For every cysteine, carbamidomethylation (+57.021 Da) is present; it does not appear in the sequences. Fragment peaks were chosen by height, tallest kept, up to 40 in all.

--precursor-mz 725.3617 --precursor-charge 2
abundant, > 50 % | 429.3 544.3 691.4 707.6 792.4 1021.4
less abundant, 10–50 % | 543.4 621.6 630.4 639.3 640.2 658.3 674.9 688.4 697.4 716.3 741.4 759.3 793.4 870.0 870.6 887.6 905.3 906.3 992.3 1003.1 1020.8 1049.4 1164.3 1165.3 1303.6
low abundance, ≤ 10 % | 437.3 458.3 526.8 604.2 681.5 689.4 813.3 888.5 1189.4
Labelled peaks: 429.3 (y4), 544.3 (y5), 691.4 (y6), 792.4 (y7), 905.3 (y8), 992.3 (y9), 1049.4 (y10), 1164.3 (y11), 639.3 (y12 2+), 674.9 (y13 2+), 458.3 (b5), 658.3 (b7), 759.3 (b8), 1021.4 (b10), 1189.4 (b12), 1303.6 (b13), 741.4 (b8-H2O), 630.4 (a7 or y12-H2O 2+), 716.3 (parent-H2O 2+), 793.4 (y7 isotope), 1165.3 (y11 isotope)
Match: TALDGSLTFDPANK
Match probability: 0.99
Elemental formula: C63H100N16O23
Monoisotopic mass: 1448.7147 Da
Precursor mass error: -4.1 ppm
Matched intensity: 69%
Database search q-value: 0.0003
Source protein: Outer envelope pore protein 24, chloroplastic (OEP24, Q75IQ4)
Location: 106-119
Species: Oryza sativa
Stretches of unproven order: P11-A12

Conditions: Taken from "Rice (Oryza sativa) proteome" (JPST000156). In terms of species, the sample is from Oryza sativa. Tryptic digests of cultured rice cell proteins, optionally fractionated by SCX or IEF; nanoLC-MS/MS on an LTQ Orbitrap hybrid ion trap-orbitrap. For digestion, trypsin was used. The instrument was LTQ Orbitrap. Fragments were measured at unit resolution, so match them within 0.5 m/z.